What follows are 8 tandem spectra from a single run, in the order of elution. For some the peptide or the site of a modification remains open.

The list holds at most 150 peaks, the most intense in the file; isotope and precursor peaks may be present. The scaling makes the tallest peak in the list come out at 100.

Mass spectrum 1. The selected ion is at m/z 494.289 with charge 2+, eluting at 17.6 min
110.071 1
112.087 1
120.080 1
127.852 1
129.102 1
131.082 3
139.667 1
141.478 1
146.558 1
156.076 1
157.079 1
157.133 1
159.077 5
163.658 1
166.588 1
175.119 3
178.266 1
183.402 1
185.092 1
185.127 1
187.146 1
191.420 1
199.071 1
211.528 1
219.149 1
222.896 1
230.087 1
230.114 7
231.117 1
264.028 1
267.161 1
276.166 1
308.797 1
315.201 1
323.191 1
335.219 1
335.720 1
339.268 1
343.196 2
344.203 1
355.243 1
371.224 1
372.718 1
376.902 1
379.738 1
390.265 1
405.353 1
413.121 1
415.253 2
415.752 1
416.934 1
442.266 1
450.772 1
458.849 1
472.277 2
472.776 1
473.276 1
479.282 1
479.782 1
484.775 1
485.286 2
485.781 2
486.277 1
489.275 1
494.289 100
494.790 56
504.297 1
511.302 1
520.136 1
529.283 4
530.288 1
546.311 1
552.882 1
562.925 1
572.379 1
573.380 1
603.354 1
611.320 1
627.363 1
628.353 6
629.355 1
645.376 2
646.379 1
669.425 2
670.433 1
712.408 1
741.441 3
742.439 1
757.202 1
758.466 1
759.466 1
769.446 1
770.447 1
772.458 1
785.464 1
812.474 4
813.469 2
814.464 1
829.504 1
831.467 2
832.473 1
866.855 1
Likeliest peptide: GTALSNRIR, moderate, 70%
Assignments: {"494.289": "precursor++", "494.790": "precursor++ M+1", "230.114": "b3", "628.353": "y5-NH3", "159.077": "b2", "812.474": "y7-NH3", "741.441": "y6-NH3", "131.082": "a2", "175.119": "y1", "415.253": "y7++", "485.781": "precursor-NH3++", "645.376": "y5", "343.196": "b4", "485.286": "precursor-H2O++", "629.355": "y5-NH3 M+1", "742.439": "y6-NH3 M+1", "758.466": "y6", "379.738": "y6++", "157.133": "internal-AL-CO", "323.191": "y5++", "829.504": "y7", "185.127": "internal-AL", "415.752": "y7++ M+1", "315.201": "a4", "231.117": "b3 M+1", "112.087": "imm(R-NH3)", "646.379": "y5 M+1", "627.363": "y5-H2O", "759.466": "y6 M+1", "371.224": "y6-NH3++"}

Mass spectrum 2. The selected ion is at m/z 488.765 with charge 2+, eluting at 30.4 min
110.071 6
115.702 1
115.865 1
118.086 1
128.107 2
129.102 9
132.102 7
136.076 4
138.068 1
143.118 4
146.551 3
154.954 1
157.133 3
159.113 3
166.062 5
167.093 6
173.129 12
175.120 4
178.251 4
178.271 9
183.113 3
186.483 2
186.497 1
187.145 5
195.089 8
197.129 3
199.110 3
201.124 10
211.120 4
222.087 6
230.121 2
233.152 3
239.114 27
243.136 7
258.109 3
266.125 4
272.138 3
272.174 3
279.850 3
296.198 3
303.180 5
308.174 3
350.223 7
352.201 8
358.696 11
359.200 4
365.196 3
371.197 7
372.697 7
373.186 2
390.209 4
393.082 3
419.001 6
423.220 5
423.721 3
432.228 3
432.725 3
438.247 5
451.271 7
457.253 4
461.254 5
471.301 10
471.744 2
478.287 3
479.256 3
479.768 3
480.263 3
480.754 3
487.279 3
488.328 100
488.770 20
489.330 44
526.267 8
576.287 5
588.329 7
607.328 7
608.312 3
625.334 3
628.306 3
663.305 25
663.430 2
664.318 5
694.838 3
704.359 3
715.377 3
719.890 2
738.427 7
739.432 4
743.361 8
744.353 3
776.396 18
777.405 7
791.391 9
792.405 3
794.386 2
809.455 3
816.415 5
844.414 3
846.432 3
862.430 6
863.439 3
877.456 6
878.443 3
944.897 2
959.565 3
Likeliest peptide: THIVHQEL, very high, 98%
Assignments: {"239.114": "b2", "488.770": "precursor++", "358.696": "b6++", "352.201": "b3", "526.267": "y4", "607.328": "y5-H2O", "588.329": "b5", "243.136": "y2-H2O", "132.102": "y1", "451.271": "b4", "350.223": "internal-HIV", "371.197": "y3-H2O", "738.427": "y6", "110.071": "imm(H)", "438.247": "y7++", "423.220": "b7++", "739.432": "y6 M+1", "211.120": "a2", "359.200": "b6++ M+1", "423.721": "b7++ M+1", "479.768": "precursor-H2O++", "365.196": "internal-VHQ", "625.334": "y5", "480.263": "precursor-NH3++", "608.312": "y5-NH3", "487.279": "internal-HIVH"}

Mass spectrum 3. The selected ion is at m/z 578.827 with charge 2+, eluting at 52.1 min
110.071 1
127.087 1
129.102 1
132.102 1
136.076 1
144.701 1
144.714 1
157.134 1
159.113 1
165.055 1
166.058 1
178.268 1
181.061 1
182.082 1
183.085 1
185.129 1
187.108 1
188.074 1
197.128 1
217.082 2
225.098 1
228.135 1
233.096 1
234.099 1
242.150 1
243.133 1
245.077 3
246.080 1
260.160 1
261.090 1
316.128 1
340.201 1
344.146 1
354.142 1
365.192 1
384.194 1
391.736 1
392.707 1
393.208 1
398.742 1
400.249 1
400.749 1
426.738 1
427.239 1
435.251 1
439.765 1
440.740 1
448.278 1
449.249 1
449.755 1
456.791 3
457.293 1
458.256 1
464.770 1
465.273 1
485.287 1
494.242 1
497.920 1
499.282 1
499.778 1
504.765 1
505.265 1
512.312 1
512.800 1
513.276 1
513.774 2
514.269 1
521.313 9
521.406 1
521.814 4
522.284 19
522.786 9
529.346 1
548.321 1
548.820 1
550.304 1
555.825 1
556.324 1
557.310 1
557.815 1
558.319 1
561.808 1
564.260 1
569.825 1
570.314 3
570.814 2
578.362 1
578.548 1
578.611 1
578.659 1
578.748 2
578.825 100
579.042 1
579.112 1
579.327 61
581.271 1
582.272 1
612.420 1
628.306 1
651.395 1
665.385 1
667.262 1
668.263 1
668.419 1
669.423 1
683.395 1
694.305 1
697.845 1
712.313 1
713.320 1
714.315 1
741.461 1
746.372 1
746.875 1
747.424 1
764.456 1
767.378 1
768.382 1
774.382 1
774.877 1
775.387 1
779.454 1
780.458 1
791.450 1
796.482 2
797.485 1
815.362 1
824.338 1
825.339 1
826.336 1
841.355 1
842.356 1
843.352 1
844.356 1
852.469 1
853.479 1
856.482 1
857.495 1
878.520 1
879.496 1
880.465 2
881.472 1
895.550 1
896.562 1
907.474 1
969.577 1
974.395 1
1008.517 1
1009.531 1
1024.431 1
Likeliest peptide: unassigned

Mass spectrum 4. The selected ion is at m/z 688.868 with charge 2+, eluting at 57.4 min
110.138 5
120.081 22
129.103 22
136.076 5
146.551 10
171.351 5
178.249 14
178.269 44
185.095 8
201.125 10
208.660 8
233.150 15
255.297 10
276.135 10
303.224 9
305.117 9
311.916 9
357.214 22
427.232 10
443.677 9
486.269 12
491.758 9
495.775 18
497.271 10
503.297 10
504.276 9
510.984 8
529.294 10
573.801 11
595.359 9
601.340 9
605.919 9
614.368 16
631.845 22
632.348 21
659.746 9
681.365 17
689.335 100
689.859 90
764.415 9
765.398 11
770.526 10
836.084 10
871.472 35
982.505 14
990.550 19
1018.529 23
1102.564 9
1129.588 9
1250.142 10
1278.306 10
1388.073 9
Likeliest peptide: no confident match

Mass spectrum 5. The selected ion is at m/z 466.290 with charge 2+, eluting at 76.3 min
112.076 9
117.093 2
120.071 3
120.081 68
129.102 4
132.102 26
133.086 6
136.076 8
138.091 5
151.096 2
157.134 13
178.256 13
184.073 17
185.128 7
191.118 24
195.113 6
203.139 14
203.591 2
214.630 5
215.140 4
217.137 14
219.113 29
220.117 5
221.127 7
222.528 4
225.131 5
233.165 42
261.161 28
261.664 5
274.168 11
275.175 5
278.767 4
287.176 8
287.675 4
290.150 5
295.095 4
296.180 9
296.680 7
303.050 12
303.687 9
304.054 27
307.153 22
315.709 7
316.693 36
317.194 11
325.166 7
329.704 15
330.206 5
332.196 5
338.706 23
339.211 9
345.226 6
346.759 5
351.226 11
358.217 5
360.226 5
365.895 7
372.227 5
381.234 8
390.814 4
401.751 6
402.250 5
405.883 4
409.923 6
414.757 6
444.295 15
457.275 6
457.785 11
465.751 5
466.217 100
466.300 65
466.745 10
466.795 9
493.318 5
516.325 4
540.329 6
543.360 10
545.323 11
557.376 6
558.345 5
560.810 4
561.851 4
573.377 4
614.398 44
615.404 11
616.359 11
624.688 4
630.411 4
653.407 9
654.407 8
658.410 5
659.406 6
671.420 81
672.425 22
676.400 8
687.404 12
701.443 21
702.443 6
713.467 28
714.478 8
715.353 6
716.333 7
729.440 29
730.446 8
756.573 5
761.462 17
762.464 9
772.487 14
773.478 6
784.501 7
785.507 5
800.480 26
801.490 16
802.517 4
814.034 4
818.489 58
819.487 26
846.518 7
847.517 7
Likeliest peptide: LFQRLAAL, high, 95%
Assignments: {"671.420": "y6", "120.081": "imm(F)", "818.489": "y7", "233.165": "a2", "729.440": "b6", "261.161": "b2", "819.487": "y7 M+1", "800.480": "b7", "132.102": "y1", "672.425": "y6 M+1", "701.443": "a6", "801.490": "b7 M+1", "329.704": "b5++", "772.487": "a7", "203.139": "y2", "545.323": "b4", "543.360": "y5", "730.446": "b6 M+1", "185.128": "y2-H2O", "702.443": "a6 M+1", "330.206": "b5++ M+1", "658.410": "b5", "630.411": "a5"}

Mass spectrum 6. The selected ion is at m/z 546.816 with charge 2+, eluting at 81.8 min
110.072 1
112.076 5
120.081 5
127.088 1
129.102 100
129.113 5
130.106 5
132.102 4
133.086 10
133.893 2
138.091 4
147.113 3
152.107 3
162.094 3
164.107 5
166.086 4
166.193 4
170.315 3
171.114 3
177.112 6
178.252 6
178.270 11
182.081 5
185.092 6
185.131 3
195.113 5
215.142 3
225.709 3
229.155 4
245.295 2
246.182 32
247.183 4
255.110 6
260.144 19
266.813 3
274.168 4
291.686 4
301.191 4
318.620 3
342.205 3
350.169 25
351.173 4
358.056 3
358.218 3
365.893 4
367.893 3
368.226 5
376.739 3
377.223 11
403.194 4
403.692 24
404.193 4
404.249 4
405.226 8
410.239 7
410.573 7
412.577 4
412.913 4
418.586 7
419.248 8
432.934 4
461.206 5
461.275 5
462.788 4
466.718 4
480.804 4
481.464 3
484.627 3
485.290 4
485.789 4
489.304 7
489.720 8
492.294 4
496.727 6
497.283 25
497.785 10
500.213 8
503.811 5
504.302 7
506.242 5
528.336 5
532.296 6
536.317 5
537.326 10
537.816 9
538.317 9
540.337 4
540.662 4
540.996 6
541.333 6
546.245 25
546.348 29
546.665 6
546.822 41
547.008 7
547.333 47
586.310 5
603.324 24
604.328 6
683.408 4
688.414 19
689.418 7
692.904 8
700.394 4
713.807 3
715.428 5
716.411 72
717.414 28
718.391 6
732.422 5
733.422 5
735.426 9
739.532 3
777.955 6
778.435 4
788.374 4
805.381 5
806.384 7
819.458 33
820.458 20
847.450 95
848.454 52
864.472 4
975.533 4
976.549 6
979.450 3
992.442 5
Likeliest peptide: DRFLALMKV, high, 95%
Assignments: {"847.450": "b7", "716.411": "b6", "848.454": "b7 M+1", "819.458": "a7", "246.182": "y2", "717.414": "b6 M+1", "603.324": "b5", "820.458": "a7 M+1", "688.414": "a6", "377.223": "y3", "537.816": "precursor-H2O++", "538.317": "precursor-H2O++ M+1", "689.418": "a6 M+1", "489.304": "y8++", "532.296": "b4", "255.110": "b2-NH3", "604.328": "b5 M+1", "129.113": "imm(R)", "120.081": "imm(F)", "229.155": "y2-NH3", "247.183": "y2 M+1"}

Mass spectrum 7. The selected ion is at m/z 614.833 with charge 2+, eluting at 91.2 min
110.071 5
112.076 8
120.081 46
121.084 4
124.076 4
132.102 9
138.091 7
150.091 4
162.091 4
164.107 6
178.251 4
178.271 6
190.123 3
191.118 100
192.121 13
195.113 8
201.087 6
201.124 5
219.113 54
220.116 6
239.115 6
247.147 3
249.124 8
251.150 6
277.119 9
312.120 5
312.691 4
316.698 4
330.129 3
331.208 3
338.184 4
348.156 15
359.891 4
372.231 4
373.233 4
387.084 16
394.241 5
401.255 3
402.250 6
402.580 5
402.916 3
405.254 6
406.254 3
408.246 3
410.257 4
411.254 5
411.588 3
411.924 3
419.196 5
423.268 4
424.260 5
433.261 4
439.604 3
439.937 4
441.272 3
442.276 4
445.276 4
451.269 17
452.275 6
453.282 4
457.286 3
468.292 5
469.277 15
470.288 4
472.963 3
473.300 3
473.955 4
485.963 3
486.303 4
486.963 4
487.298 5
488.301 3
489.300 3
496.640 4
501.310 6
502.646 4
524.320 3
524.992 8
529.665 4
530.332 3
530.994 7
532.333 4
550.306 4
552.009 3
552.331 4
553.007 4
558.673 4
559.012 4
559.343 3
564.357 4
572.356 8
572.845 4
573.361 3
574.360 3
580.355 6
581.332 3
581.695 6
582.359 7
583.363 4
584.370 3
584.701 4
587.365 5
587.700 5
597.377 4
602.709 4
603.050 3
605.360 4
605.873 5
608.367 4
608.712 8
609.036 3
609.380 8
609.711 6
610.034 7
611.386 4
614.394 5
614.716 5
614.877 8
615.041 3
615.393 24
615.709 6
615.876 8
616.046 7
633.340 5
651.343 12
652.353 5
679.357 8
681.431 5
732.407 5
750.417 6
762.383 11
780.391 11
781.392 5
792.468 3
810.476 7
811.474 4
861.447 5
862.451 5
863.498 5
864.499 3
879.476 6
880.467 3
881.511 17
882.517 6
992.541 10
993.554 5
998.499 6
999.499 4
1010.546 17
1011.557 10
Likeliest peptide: AFEAEVLHTVL, very high, 99%
Assignments: {"191.118": "a2", "219.113": "b2", "120.081": "imm(F)", "1010.546": "y9", "881.511": "y8", "451.269": "y4-H2O", "469.277": "y4", "348.156": "b3", "192.121": "a2 M+1", "1011.557": "y9 M+1", "992.541": "y9-H2O", "277.119": "internal-FE", "132.102": "y1", "249.124": "internal-FE-CO", "582.359": "y5", "810.476": "y7", "452.275": "y4-H2O M+1", "251.150": "internal-LH", "239.115": "internal-HT", "201.087": "internal-EA", "882.517": "y8 M+1", "998.499": "b9", "220.116": "b2 M+1", "110.071": "imm(H)", "201.124": "internal-TV", "863.498": "y8-H2O", "419.196": "b4", "681.431": "y6", "312.120": "internal-EAE-H2O", "811.474": "y7 M+1", "564.357": "y5-H2O", "338.184": "internal-HTV", "121.084": "imm(F) M+1", "999.499": "b9 M+1", "583.363": "y5 M+1", "453.282": "y4-H2O M+2", "864.499": "y8-H2O M+1", "330.129": "internal-EAE", "792.468": "y7-H2O"}

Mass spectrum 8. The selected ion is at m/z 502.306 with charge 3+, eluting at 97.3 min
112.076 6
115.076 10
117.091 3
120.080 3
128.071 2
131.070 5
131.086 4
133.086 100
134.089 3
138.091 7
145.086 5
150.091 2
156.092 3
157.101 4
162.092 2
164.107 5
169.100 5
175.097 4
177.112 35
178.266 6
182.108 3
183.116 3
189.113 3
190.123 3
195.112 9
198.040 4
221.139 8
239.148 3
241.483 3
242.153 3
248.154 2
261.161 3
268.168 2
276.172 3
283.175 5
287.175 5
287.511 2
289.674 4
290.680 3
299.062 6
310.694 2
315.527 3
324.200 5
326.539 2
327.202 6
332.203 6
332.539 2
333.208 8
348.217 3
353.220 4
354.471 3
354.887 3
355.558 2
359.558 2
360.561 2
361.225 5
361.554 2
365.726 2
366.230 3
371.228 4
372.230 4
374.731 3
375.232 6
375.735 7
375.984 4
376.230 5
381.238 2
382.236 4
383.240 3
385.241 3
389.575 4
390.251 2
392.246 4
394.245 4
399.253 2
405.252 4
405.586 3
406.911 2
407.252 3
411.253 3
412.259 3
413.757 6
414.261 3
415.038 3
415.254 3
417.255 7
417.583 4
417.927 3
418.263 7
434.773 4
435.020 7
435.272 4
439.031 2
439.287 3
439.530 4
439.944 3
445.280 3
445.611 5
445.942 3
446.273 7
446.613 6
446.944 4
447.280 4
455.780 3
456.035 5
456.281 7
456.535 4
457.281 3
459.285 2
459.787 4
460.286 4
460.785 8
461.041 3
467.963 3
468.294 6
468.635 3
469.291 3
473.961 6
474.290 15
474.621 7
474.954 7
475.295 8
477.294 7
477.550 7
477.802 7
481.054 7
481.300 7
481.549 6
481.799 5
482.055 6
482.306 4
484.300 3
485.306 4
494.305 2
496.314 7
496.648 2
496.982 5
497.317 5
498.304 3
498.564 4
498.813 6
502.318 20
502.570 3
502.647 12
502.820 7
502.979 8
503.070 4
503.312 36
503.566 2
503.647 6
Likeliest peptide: no confident match

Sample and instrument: Species of origin: Homo sapiens. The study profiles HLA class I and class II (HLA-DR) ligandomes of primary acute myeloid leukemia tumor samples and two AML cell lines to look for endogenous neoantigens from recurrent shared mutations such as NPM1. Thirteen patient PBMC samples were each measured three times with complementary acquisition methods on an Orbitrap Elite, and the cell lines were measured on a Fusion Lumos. Recorded for this sample: clinical group: acute myeloid leukemia; extract: HLA-bound peptides (immunoprecipitation). Data were acquired on peptides that had not been treated with a protease. Tandem mass spectra were obtained by HCD.